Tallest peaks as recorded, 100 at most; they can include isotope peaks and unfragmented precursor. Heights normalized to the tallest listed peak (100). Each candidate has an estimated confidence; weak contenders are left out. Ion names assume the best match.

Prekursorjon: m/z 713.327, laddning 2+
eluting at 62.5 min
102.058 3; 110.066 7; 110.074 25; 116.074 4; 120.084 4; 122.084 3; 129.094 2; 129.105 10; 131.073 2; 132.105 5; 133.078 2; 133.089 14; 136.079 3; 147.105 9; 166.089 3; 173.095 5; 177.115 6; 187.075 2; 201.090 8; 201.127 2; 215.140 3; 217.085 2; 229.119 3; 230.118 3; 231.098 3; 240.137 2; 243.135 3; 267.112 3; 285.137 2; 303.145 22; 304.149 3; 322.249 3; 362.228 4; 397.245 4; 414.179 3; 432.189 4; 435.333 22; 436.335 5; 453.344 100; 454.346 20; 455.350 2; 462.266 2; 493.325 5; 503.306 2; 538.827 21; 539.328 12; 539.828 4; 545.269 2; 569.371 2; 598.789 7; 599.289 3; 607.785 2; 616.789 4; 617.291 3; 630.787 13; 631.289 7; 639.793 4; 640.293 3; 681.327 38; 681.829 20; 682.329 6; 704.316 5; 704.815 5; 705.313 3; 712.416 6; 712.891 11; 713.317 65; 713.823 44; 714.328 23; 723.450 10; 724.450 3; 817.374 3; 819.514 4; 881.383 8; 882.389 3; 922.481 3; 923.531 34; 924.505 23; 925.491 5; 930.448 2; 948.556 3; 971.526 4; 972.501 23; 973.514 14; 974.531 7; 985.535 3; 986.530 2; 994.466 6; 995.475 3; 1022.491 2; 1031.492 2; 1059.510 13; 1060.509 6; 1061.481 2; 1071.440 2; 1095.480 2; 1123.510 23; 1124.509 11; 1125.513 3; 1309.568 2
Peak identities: y(2)-H2O 285.137; y(2) 303.145; y(2) M+1 304.149; y(3)-H2O 414.179; y(3) 432.189; y(4) 545.269; b(10) 2+ 630.787; b(10) 2+ M+1 631.289; parent-CH4SO 2+ 681.327; parent-CH4SO 2+ M+1 681.829; parent-CH4SO 2+ M+2 682.329; parent-H2O 2+ 704.316; parent-H2O 2+ M+1 704.815; parent-H2O 2+ M+2 705.313; b(7) 881.383; b(7) M+1 882.389; b(8) 994.466; b(8) M+1 995.475; b(9)-CH4SO 1059.510; b(9)-CH4SO M+1 1060.509; b(9) 1123.510; b(9) M+1 1124.509; b(9) M+2 1125.513
Sequences that fit:
#1 REFTM[Oxidation]AEIEHF (90%)
Mods: oxidation on M5
Molecular formula: C63H92N16O20S
Calculated mass: 1424.6395 Da
Backbone bonds with an ion: 4 of 10
From protein: Glycine--tRNA ligase (GARS1, P41250)
Protein's organism: Homo sapiens
Observed mass: 1424.639 Da
Order not shown by the fragments: R1-E7

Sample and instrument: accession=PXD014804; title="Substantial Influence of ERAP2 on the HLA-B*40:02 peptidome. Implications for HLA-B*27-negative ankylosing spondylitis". The analysed material came from Homo sapiens. Sample conditions: strain: HMy2.C1R transfected with HLA-B*40:02; material: B lymphoblastoid cells; extract: HLA class I-bound peptides (W6/32 immunoaffinity, acid elution). Measurement was carried out with no protease digestion. Spectra from Q Exactive, fragmentation method HCD.